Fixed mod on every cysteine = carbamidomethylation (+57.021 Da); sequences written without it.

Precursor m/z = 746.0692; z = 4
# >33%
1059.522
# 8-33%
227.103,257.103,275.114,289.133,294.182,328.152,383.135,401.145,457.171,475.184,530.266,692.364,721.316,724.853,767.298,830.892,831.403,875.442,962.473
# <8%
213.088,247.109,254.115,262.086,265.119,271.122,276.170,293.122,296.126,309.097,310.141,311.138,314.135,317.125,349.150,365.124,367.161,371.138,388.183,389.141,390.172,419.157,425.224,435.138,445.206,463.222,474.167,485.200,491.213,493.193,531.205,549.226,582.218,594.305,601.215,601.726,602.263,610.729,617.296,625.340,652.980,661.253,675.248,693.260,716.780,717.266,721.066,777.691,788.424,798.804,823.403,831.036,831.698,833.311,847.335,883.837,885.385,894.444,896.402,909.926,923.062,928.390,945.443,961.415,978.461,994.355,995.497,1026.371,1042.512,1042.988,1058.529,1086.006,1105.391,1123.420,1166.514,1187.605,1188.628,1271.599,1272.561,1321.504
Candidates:
1. TPEYCCSGAHGTPDTCKPSSYSLMFK 0.99
PTMs: only the fixed ones
Calculated monoisotopic mass: 2980.2500 Da
Matched intensity: 53%
Bond coverage: 17 of 25
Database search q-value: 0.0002
Order taken from the database: T1-P2, S7-A9, P13-D14, T15-C16, S20-Y21, S22-L23, F25-K26
Fragment ions:
ion	m/z
y2 +FK	294.18
y3 +M	425.22
y5 +SL	625.34
y7 +SY	875.44
y8 +S	962.47
y9 +P	1059.52
y9(2+)	530.27
y10 +K	1187.61
y10(2+)	594.31
y12(2+) +TC	724.85
y14(2+) +PD	830.89
y16(2+) +GT	909.93
y17(2+) +H	978.46
y20(2+) +SGA	1086.01
y21(3+) +C	777.69
y22(3+) +C	831.04
y23(3+) +Y	885.39
y24(3+) +E	928.39
b3 +TPE	328.15
b4 +Y	491.21
b9	1026.37
b10(2+) +H	582.22
b11(2+) +G	610.73
b12 +T	1321.50
b12(2+)	661.25
b14(2+) +PD	767.30
y2-18	276.17
y8-17	945.44
y9-17	1042.51
b3-18	310.14
b11-18(2+)	601.73
a4	463.22
internal-PD	213.09
internal-PE	227.10
internal-TC	262.09
internal-CK	289.13
internal-TPD-18	296.13
internal-TPD	314.14
internal-PDTC	474.17
internal-PDTCK	602.26

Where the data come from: Recorded for this sample: organism: Arabidopsis thaliana; strain: Columbia; material: submerged culture medium; genotype: wild type; medium: B5 liquid medium with 1% sucrose; extract: Lys-C/trypsin digest. The sample was digested using trypsin. Tandem mass spectra were obtained on Q Exactive by means of HCD fragmentation.